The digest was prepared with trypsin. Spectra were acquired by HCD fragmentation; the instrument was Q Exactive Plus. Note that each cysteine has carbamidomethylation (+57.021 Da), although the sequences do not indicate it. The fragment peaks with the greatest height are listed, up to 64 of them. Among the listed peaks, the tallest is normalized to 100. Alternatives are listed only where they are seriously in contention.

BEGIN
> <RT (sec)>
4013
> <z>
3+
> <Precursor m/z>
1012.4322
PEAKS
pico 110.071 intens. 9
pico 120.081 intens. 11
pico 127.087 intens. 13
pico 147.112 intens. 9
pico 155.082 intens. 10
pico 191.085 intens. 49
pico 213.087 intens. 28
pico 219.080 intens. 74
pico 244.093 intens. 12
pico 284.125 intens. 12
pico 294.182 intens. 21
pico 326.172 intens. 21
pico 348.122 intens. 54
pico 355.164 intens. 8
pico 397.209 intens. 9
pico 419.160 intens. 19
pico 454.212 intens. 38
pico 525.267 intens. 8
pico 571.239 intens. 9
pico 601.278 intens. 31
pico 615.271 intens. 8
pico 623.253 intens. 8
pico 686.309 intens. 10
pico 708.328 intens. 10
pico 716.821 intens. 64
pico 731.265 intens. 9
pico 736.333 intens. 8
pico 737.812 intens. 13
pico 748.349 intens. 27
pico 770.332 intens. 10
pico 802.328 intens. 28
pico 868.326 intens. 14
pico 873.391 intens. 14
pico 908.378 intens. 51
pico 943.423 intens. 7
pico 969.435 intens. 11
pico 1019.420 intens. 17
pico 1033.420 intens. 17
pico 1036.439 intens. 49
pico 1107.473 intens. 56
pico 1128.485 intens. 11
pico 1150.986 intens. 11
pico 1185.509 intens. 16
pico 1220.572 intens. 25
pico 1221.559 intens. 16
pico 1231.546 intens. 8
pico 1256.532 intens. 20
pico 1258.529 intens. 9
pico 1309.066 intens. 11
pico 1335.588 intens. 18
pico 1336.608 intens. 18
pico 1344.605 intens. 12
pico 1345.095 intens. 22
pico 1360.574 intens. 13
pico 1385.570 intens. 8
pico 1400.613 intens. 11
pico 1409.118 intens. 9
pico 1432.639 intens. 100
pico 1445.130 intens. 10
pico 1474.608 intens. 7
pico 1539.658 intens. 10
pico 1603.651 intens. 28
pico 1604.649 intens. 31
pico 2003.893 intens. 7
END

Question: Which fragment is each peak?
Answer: 110.071 = imm(H) | 120.081 = imm(F) | 147.112 = y1 | 155.082 = b2-CH4SO | 191.085 = a2 | 213.087 = int PD | 219.080 = b2 | 244.093 = int EN | 284.125 = b3-CH4SO | 294.182 = y2 | 326.172 = int PDL | 348.122 = b3 | 355.164 = b4-CH4SO | 397.209 = int PDLA | 419.160 = b4 | 454.212 = y3 | 525.267 = int PDLAQ | 571.239 = int PTENE | 601.278 = y4 | 623.253 = b6 | 716.821 = y11 2+ | 736.333 = b7 | 737.812 = b13 2+ | 748.349 = y5 | 802.328 = b14 2+ | 873.391 = b8 | 908.378 = y6 | 1019.420 = y7-NH3 | 1033.420 = b9 | 1036.439 = y7 | 1107.473 = y8 | 1220.572 = y9 | 1309.066 = y21 2+ | 1335.588 = y10 | 1344.605 = y22 2+ | 1360.574 = b12 | 1400.613 = y23-NH3 2+ | 1409.118 = y23 2+ | 1432.639 = y11 | 1474.608 = b13 | 1539.658 = b14-CH4SO | 1603.651 = b14 | 1604.649 = b14 iso1

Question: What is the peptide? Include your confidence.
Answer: M[+15.9949]AEAGFIHCPTENEPDLAQCFFCFK (confidence 0.99)

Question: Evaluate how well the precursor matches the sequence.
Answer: Taking 1012.4325 as the calculated m/z, the error equals -0.3 ppm.

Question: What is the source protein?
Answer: Baculoviral IAP repeat-containing protein 5 (BIRC5, O15392), residues 38 to 62.

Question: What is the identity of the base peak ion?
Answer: m/z 1432.639 is assigned as y11, that is, the last 11 residues (PDLAQCFFCFK), charge 1+.

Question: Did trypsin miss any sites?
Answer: Missed sites: 0.